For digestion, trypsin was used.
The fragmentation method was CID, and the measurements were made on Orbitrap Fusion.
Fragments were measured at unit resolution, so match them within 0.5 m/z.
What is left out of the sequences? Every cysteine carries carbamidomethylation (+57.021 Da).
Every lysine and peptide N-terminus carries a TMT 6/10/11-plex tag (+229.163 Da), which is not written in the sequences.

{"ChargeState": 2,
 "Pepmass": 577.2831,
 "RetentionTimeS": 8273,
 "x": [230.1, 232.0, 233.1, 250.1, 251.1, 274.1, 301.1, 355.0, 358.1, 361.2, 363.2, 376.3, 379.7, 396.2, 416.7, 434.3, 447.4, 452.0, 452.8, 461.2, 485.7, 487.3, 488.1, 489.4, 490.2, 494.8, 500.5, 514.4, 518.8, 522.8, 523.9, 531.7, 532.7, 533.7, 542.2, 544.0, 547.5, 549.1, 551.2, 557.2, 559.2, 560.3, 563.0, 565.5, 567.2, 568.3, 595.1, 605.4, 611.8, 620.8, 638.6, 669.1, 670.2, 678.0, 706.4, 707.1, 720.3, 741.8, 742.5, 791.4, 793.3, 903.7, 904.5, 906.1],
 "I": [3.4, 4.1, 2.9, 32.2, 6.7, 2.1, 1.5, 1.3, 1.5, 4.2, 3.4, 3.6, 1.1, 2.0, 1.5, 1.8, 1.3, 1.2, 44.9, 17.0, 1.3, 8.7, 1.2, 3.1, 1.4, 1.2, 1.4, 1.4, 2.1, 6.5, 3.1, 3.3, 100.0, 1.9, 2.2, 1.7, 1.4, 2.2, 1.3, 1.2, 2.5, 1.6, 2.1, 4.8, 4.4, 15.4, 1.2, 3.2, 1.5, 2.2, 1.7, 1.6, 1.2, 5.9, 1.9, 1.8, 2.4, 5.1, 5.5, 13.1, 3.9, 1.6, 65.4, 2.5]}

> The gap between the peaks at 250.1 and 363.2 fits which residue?
Difference 113.1, in line with leucine or isoleucine (L/I) (residue mass 113.1).

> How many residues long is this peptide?
It has 8 residues.

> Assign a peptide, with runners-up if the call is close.
MPFDALCA
Probability: 99%
Alternatives: none found

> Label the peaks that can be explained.
b6+ = 904.5 | y2+ = 250.1 | precursor-H2O++ = 568.3 | b5+ = 791.4 | b1+ = 361.2 | y2-H2O+ = 232.0 | y7+ = 793.3 | y3+ = 363.2 | b3+ = 605.4 | b4+ = 720.3